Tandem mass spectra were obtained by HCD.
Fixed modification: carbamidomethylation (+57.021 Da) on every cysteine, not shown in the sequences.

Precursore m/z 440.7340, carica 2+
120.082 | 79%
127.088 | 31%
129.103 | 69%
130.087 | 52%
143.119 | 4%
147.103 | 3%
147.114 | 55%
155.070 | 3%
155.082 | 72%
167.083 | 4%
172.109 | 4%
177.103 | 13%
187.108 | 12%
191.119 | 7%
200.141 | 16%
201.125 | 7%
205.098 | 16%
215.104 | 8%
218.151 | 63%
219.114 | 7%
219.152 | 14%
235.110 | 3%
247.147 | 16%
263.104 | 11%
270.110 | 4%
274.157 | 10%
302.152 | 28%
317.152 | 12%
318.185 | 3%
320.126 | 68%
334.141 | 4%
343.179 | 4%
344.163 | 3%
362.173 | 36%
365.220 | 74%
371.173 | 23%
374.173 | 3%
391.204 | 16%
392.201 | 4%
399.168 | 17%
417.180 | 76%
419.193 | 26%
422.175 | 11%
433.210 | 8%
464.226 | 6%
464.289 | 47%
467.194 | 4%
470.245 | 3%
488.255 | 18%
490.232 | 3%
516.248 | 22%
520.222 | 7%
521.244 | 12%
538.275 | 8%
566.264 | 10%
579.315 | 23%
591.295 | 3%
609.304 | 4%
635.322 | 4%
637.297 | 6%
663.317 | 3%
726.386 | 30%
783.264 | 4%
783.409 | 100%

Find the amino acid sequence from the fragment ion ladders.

Precursor record: m/z 440.7340 | charge 2+ | neutral mass 879.453 Da.

y series, reading in from the C-terminus, initial value water plus a proton (19.018):
y1 147.114: +128.096 = K
y2 218.151: +71.037 = A
y3 365.220: +147.069 = F
y4 464.289: +99.069 = V
y5 579.315: +115.026 = D
y6 726.386: +147.071 = F
y7 783.409: +57.023 = G
What is left from the last y ion to MH+: 97.05 = P

The b ladder begins at 1.007 (a proton) and is read from the N-terminus:
b2 155.082: +154.075 = a gap consistent with G + P
b3 302.152: +147.070 = F
b4 417.180: +115.028 = D
b5 516.248: +99.068 = V
b6 663.317: +147.069 = F
MH+ minus water minus the last b ion: 199.13 = a gap consistent with A + K

The peptide PGFDVFAK is the match, with a theoretical mass of 879.449 Da.

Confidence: 99%
Peak identities: y7 (783.409), immonium F (120.082), b4 (417.180), y3 (365.220), b2 (155.082), y1-18 (129.103), GFD internal (320.126), y2 (218.151), y1 (147.114), y1-17 (130.087), y4 (464.289), FDV internal (362.173), a2 (127.088), y6 (726.386), b3 (302.152), GFDV internal (419.193), y5 (579.315), b5 (516.248), a5 (488.255), b4-18 (399.168), GF internal (205.098), VF internal (247.147), y2-18 (200.141), VF-28 internal (219.152), GF-28 internal (177.103), DV-28 internal (187.108), FD internal (263.104), a3 (274.157), DVFA internal (433.210), DV internal (215.104), FA internal (219.114), FA-28 internal (191.119), y2-17 (201.125), a6 (635.322), b6 (663.317), VFA internal (318.185), FD-28 internal (235.110)